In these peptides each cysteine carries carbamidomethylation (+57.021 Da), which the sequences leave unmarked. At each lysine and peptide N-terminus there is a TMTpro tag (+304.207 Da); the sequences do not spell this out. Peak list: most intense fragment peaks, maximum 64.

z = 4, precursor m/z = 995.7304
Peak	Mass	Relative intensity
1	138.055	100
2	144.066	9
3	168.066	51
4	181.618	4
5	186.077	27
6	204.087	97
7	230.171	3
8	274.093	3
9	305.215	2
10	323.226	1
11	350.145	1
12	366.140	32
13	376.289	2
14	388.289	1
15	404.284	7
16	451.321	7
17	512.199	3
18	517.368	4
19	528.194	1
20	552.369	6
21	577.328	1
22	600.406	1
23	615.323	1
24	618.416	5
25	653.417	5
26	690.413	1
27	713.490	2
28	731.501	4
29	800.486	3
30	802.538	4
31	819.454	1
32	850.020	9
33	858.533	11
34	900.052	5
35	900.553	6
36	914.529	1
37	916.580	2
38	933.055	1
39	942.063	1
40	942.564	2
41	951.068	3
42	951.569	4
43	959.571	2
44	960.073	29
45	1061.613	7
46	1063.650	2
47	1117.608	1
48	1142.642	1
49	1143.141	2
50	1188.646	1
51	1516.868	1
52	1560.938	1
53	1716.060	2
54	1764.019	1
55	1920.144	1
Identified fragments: 451.32: y1 +K | 552.37: y2 +T | 653.42: y3 +T | 800.49: y4 +F | 914.53: y5 +N | 404.28: b1 +V | 517.37: b2 +L | 618.42: b3 +T | 731.50: b4 +L | 802.54: b5 +A | 916.58: b6 +N | 1063.65: b7 +F | 600.41: b3-H2O | 713.49: b4-H2O | 376.29: a1 | 138.06: HexNAc fragment | 144.07: HexNAc fragment | 168.07: HexNAc-2H2O | 186.08: HexNAc-H2O | 204.09: HexNAc | 366.14: HexHexNAc | 512.20: HexHexNAcFuc | 528.19: Hex2HexNAc | 858.53: Y0^2 | 960.07: Y1^2 | 1061.61: Y2^2 | 1142.64: Y3^2 | 1716.06: Y0 | 305.22: whole tag | 1143.14: Y3^2 iso1
Interpretation: VLTLANFTTK carrying about 2264 Da of N-glycan of unsettled composition - 0.90
Precursor neutral mass: 3978.892 Da

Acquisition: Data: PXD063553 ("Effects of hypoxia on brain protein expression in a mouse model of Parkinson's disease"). Derived from Mus musculus. The study tests whether chronic continuous hypoxia (11% oxygen) prevents neurodegeneration in a mouse Parkinson's disease model made by intrastriatal injection of alpha-synuclein preformed fibrils, with alpha-synuclein monomer as the control. Substantia nigra proteomes and phosphoproteomes from four groups (monomer or fibril injection, each under normoxia or hypoxia) were quantified by TMTpro multiplexing. The sample: strain: C57BL/6J; material: substantia nigra; extract: phosphopeptide enrichment (Fe-NTA); method: TMTpro multiplex, Orbitrap LC-MS/MS; mixed conditions: alpha-synuclein monomer or preformed fibril injection, normoxia (21% oxygen) or hypoxia (11% oxygen). Protein digestion was performed with trypsin. Fragmentation: HCD.